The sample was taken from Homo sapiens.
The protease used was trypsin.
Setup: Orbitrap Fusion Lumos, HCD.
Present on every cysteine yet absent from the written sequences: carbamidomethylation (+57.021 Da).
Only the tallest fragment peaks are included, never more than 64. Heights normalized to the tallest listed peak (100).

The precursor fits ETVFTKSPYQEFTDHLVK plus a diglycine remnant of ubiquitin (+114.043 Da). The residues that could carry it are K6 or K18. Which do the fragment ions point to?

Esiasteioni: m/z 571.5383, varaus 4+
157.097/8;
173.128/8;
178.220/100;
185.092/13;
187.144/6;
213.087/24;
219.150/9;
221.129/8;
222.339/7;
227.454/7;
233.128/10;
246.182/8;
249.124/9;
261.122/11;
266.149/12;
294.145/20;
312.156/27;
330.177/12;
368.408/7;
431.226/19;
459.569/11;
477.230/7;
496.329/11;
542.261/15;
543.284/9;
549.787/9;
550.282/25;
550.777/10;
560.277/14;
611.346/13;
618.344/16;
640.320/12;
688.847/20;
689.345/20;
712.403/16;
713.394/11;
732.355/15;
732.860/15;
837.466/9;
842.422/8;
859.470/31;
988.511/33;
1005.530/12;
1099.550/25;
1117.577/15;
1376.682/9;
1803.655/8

Modified at K6: ETVFTK(gg)SPYQEFTDHLVK. K6, not K18, is consistent with y11^2 at 688.847, y7 at 859.470 and y8 at 988.511.

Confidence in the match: 0.99
Fragment assignments: 157.097 = int SP-CO; 185.092 = int SP; 213.087 = b2-H2O; 221.129 = int FT-CO; 233.128 = int PY-CO; 246.182 = y2; 249.124 = int FT; 261.122 = int PY; 312.156 = b3-H2O; 330.177 = y8^3; 431.226 = int TK(gg)S; 459.569 = y11^3; 477.230 = b4; 496.329 = y4; 549.787 = y9-H2O^2; 550.282 = y9-NH3^2; 560.277 = b5-H2O; 611.346 = y5; 640.320 = y10^2; 688.847 = y11^2; 689.345 = y11^2 isotope; 712.403 = y6; 732.355 = y12^2; 732.860 = y12^2 isotope; 859.470 = y7; 988.511 = y8; 1099.550 = y9-NH3; 1376.682 = y11